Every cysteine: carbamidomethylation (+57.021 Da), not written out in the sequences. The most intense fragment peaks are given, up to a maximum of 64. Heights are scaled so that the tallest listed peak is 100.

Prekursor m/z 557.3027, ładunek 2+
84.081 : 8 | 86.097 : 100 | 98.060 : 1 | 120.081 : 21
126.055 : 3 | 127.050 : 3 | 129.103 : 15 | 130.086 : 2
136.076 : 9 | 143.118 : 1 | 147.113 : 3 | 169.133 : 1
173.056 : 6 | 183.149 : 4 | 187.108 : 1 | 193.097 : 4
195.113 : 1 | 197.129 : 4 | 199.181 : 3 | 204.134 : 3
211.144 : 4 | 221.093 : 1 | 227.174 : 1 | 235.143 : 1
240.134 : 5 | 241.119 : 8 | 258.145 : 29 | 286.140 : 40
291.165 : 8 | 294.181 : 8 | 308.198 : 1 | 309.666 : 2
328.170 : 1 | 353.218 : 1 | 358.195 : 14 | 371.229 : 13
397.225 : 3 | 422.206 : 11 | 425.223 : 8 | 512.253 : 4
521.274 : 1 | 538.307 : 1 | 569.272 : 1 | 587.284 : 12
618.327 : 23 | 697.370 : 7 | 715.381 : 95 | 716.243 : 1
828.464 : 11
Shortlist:
- DGLLPPVMSGK: 50%
- DGILPPVMSGK: 50%
Neutral mass: 1112.591 Da
Marked peaks (top candidate): 147.11 [y_1 +K], 204.13 [y_2 +G], 291.17 [y_3 +S], 422.21 [y_4 +M], 521.27 [y_5 +V], 618.33 [y_6 +P], 309.67 [y_6++], 715.38 [y_7 +P], 358.20 [y_7++], 828.46 [y_8 +L], 173.06 [b_2 +DG], 286.14 [b_3 +L], 129.10 [y_1-H2O], 130.09 [y_1-NH3], 187.11 [y_2-NH3], 697.37 [y_7-H2O], 258.15 [a_3], 169.13 [int. PV-CO], 183.15 [int. LP-CO], 195.11 [int. PP], 197.13 [int. PV], 199.18 [int. LL-CO], 211.14 [int. LP], 227.17 [int. LL], 294.18 [int. PPV], 308.20 [int. LPP], 328.17 [int. PVM], 425.22 [int. PPVM], 512.25 [int. PPVMS], 569.27 [int. PPVMSG], 84.08 [imm. K-NH3], 86.10 [imm. L/I]

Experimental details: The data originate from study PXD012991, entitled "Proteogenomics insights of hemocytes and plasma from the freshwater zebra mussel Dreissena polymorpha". This one is from Dreissena polymorpha. The protease used was trypsin. Source instrument: Q Exactive.